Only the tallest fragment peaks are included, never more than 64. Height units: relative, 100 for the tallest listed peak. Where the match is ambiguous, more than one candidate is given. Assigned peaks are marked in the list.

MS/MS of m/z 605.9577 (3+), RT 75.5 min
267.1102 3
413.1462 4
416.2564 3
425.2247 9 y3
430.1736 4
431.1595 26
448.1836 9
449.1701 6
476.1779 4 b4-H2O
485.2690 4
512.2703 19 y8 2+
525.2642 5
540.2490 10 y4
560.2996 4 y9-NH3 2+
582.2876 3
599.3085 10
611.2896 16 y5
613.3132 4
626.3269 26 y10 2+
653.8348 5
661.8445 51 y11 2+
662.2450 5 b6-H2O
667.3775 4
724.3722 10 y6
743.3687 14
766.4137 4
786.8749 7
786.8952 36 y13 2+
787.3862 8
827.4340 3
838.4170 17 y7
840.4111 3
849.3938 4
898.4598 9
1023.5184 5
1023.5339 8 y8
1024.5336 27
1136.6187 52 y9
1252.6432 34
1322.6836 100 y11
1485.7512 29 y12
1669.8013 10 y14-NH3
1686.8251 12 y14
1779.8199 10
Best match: ENSYADIK(+57.02)NLADFMK (confidence 0.90)
PTMs: carbamidomethylation on K8 | Chemical formula: C79H122N20O27S | Calculated monoisotopic mass: 1814.8509 Da | Bonds covered: 12 of 14 | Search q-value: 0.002 | Measured neutral mass: 1814.851 Da

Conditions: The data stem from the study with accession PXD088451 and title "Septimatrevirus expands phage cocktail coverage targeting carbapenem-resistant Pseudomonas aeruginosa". The proteins had been digested by trypsin. MS used: timsTOF HT.